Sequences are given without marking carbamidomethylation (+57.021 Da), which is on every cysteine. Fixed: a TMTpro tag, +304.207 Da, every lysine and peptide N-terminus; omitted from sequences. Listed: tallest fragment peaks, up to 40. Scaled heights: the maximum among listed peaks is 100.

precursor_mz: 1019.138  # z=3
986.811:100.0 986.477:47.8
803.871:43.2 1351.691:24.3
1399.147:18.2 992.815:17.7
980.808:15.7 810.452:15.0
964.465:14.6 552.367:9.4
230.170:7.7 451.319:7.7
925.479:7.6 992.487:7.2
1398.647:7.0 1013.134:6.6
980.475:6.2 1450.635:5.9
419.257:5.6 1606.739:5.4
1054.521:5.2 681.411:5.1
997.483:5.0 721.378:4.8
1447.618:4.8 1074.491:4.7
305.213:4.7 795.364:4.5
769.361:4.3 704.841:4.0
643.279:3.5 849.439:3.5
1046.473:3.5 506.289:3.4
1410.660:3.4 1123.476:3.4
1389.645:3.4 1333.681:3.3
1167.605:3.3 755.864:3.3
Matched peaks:
451.319  y(1)+
552.367  y(2)+
681.411  y(3)+
810.452  y(4)+
925.479  y(5)+
1054.521  y(6)+
1167.605  y(7)+
1351.691  y(9)+
1046.473  y(15)++
419.257  b(1)+
506.289  b(2)+
721.378  b(4)+
849.439  b(5)+
964.465  b(6)+
704.841  b(10)++
769.361  b(11)++
1123.476  b(17)++
1333.681  y(9)-H2O+
997.483  y(15)-H3PO4++
1606.739  b(12)-H3PO4+
803.871  b(12)-H3PO4++
1074.491  b(17)-H3PO4++
986.477  parent-H3PO4+++
1013.134  parent-H2O+++
305.213  whole tag
986.811  parent-H3PO4+++ isotope
Best candidate: NSSQQDNSSRES[Phospho]PSLEDEETK (99%)
Mods: phosphorylation on S12 | Theoretical neutral mass: 3054.3912 Da | Matched intensity: 76% | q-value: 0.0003 | Protein match: Remodeling and spacing factor 1 (RSF1, Q96T23) | Residues: 216-236 | Observed mass: 3054.392 Da

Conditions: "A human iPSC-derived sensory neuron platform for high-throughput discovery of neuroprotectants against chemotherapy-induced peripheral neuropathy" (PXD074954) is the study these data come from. The sample under study is from Homo sapiens. The sample: run type: fraction series; extract: Fe-NTA phosphopeptide enrichment; fraction: 7. Digestion was done with trypsin. Mass spectrometer Orbitrap Ascend, fragmentation HCD.